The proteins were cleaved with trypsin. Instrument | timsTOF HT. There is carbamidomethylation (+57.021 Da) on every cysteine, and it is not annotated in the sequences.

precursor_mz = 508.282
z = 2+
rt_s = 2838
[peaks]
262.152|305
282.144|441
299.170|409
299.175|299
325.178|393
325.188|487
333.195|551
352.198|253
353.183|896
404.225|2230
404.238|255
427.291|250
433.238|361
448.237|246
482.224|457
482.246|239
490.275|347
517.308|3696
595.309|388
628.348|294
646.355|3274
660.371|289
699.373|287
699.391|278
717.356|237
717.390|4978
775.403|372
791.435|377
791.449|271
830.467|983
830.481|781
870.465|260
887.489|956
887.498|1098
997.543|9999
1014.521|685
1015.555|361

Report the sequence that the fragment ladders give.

The precursor ion at m/z 508.282 carries charge 2+, so its neutral mass is 1014.549 Da.

y series | from C-terminus | start H2O + H+ (19.018):
y2 262.152: +243.134 = a gap that may be D + K, or R + S (this step gives no order)
y3 333.195: +71.043 = A
y4 404.225: +71.030 = A
y5 517.308: +113.083 = L/I
y6 646.355: +129.047 = E
y7 717.390: +71.035 = A
y8 830.467: +113.077 = L/I
y9 887.498: +57.031 = G
What remains between the final y ion and the whole peptide (MH+)? 128.06 = Q

What the steps support is QGLAELAA<gap 243.134>; they leave the rest open. Mass does not tell L from I, so L stands for either.

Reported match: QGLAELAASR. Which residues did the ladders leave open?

SR accounts for the 243.134 gap (calc. 243.133).
The whole peptide comes to 1014.546 Da, against 1014.549 measured.

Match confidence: 99%
Interpreted peaks: 262.152 = y2, 282.144 = b3-NH3, 299.170 = b3, 333.195 = y3, 352.198 = b4-H2O, 353.183 = b4-NH3, 404.225 = y4, 482.224 = b5-NH3, 517.308 = y5, 595.309 = b6-NH3, 628.348 = y6-H2O, 646.355 = y6, 699.373 = y7-H2O, 717.390 = y7, 830.467 = y8, 870.465 = y9-NH3, 887.498 = y9, 1015.555 = p